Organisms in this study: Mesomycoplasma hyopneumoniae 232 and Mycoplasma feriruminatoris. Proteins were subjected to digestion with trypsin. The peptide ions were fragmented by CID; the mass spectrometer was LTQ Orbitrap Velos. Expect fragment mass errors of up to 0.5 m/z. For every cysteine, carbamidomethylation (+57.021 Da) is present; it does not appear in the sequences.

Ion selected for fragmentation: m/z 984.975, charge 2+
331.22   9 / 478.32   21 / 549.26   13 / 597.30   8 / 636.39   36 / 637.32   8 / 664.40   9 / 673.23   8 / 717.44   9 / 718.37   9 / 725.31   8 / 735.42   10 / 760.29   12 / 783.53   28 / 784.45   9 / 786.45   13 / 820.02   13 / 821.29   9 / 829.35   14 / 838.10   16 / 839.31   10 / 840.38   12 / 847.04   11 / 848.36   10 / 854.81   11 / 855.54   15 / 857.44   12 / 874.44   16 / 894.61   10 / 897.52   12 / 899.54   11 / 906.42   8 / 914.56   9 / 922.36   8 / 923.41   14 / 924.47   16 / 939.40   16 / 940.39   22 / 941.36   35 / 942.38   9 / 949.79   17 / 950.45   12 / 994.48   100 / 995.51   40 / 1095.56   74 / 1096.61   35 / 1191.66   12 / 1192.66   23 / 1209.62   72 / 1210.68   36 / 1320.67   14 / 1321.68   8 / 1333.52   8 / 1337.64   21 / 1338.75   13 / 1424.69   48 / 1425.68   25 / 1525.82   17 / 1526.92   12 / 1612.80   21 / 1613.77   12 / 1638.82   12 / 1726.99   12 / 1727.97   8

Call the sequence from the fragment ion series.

The precursor ion at m/z 984.975 carries charge 2+, so its neutral mass is 1967.935 Da.

y-ion ladder, read starting at the C-terminus, from H2O plus a proton (19.018):
y? 331.22: +312.20 = tentatively R + R
y? 478.32: +147.10 = F
y? 549.26: +70.94 = A
y? 636.39: +87.13 = S
y? 783.53: +147.14 = F
y? 897.52: +113.99 = N
y? 994.48: +96.96 = P
y? 1095.56: +101.08 = T
y? 1209.62: +114.06 = N
y? 1337.64: +128.02 = K/Q
y? 1424.69: +87.05 = S
y? 1525.82: +101.13 = T
y? 1612.80: +86.98 = S
y? 1726.99: +114.19 = N
Remaining mass between the last y ion and MH+: 241.95 = a gap that fits E + L/I, or K/Q + N (order open)

Series: b; read from: N-terminus; start: a proton (1.007):
b? 760.29: +759.28 = unidentified residues
b? 874.44: +114.15 = N
b? 1333.52: +459.08 = unidentified residues
b? 1638.82: +305.30 = unidentified residues
Gap from the last b ion to MH+ - H2O: 312.11 = tentatively R + R

Combined: [gap 241.95]NSTS(K/Q)NTPNFSAF[gap 312.20]. These steps give only the mass of each gap.

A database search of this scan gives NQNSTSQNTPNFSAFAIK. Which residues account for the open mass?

- NQ: calculated 242.102, observed 241.95
- AIK: calculated 312.216, observed 312.20
Total: 1967.934 Da calculated, 1967.935 Da from the precursor.

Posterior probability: 99%
Peak assignments:
- 331.22: y3+
- 478.32: y4+
- 549.26: y5+
- 636.39: y6+
- 637.32: y6+ iso1
- 760.29: b7+
- 783.53: y7+
- 784.45: y7+ iso1
- 857.44: b8-NH3+
- 874.44: b8+
- 897.52: y8+
- 994.48: y9+
- 995.51: y9+ iso1
- 1095.56: y10+
- 1096.61: y10+ iso1
- 1191.66: y11-H2O+
- 1209.62: y11+
- 1210.68: y11+ iso1
- 1320.67: y12-NH3+
- 1321.68: y12-NH3+ iso1
- 1333.52: b12+
- 1337.64: y12+
- 1338.75: y12+ iso1
- 1424.69: y13+
- 1425.68: y13+ iso1
- 1525.82: y14+
- 1526.92: y14+ iso1
- 1612.80: y15+
- 1613.77: y15+ iso1
- 1638.82: b15+
- 1726.99: y16+
- 1727.97: y16+ iso1